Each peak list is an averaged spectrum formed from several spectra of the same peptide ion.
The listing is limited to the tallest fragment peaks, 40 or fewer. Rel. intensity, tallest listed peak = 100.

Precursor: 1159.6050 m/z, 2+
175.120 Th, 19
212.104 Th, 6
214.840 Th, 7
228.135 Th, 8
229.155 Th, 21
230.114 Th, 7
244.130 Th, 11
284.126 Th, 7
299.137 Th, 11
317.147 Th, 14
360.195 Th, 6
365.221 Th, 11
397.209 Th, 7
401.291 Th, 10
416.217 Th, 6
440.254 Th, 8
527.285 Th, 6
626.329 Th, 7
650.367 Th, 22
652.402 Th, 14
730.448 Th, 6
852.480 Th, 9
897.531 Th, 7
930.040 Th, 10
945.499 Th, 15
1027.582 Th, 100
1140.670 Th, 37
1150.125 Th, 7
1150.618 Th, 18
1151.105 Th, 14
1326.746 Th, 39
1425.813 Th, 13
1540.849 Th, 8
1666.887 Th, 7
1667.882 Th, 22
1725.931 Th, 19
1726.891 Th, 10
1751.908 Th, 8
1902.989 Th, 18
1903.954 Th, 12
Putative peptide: STQVYGQ[Methyl]DVWLPAETLDLIR (confident)
Mods: methylation on Q7; Monoisotopic mass: 2317.1954 Da; Matched intensity: 54%; Organism: Escherichia coli; Residues the ladder does not order: S1-Q3, Y5-Q7, P12-E14, T15-D17
Assigned peaks: y1 175.120; int TQ-H2O 212.104; int QV 228.135; int TQ 230.114; b3-H2O 299.137; b3 317.147; y3 401.291; b4 416.217; y6 730.448; y9 1027.582; y10 1140.670; precursor-NH3++ 1151.105; y11 1326.746; y12 1425.813; y13 1540.849; y16 1902.989

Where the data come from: The sample derives from Escherichia coli. Fragmentation | HCD.